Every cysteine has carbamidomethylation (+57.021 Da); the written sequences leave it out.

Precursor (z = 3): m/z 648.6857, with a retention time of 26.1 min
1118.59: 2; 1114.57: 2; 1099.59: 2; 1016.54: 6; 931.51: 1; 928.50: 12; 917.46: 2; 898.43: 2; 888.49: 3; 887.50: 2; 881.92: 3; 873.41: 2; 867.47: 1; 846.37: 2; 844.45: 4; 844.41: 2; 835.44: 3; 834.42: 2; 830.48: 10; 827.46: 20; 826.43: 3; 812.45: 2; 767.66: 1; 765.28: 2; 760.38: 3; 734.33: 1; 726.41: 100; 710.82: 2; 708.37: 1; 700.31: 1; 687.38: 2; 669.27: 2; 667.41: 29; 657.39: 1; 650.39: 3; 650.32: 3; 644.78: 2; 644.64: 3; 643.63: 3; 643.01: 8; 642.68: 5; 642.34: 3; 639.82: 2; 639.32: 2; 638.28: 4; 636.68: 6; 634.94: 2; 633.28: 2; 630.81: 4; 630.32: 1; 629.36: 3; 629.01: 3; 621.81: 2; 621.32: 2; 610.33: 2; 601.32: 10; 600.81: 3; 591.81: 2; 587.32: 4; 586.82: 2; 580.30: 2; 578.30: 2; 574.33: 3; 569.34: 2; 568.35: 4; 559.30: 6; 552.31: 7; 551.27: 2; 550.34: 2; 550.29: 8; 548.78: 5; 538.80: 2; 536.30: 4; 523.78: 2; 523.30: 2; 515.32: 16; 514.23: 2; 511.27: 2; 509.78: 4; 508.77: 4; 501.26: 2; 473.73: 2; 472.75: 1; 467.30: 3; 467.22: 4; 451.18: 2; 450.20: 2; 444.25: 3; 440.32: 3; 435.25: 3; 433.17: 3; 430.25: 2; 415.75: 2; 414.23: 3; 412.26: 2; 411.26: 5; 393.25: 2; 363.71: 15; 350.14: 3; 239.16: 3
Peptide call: KQPITVYGETTPNPSALK (0.99)
Mods: none
Elemental formula: C87H142N22O28
Monoisotopic mass: 1943.0364 Da
Error: -0.6 ppm
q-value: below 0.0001
Residues whose order the peaks leave open: K1-Q2, P3-I4, P14-K18
Fragment ions: [(350.14, "int(YGE)"), (363.71, "y(7)²⁺"), (411.26, "int(PITV)"), (414.23, "y(8)²⁺"), (415.75, "b(7)²⁺"), (435.25, "b(8)-H2O²⁺"), (444.25, "b(8)²⁺"), (451.18, "int(YGET)"), (467.22, "int(PNPSA)"), (467.30, "b(4)"), (508.77, "b(9)²⁺"), (515.32, "y(5)"), (548.78, "y(11)-H2O²⁺"), (550.29, "b(10)-H2O²⁺"), (550.34, "b(5)-H2O"), (559.30, "b(10)²⁺"), (568.35, "b(5)"), (574.33, "int(PITVY)"), (600.81, "b(11)-H2O²⁺"), (601.32, "b(11)-NH3²⁺"), (629.36, "y(6)"), (630.32, "y(12)-H2O²⁺"), (630.81, "y(12)-NH3²⁺"), (639.32, "y(12)²⁺"), (639.82, "y(12)²⁺ M+1"), (642.68, "prec-H2O³⁺"), (643.01, "prec-NH3³⁺"), (650.39, "b(6)-NH3"), (667.41, "b(6)"), (726.41, "y(7)"), (812.45, "b(7)-H2O"), (827.46, "y(8)"), (830.48, "b(7)"), (834.42, "b(16)-NH3²⁺"), (835.44, "y(16)-H2O²⁺"), (844.45, "y(16)²⁺"), (887.50, "b(8)"), (888.49, "b(8) M+1"), (928.50, "y(9)"), (1016.54, "b(9)"), (1099.59, "b(10)-H2O"), (1114.57, "y(11)")]

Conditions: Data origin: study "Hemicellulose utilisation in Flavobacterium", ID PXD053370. organism=Flavobacterium sp. F52. Recorded for this sample: material: whole cells; medium: minimal A medium with glucose. Digested with trypsin. The experiment used Orbitrap Fusion as its mass spectrometer.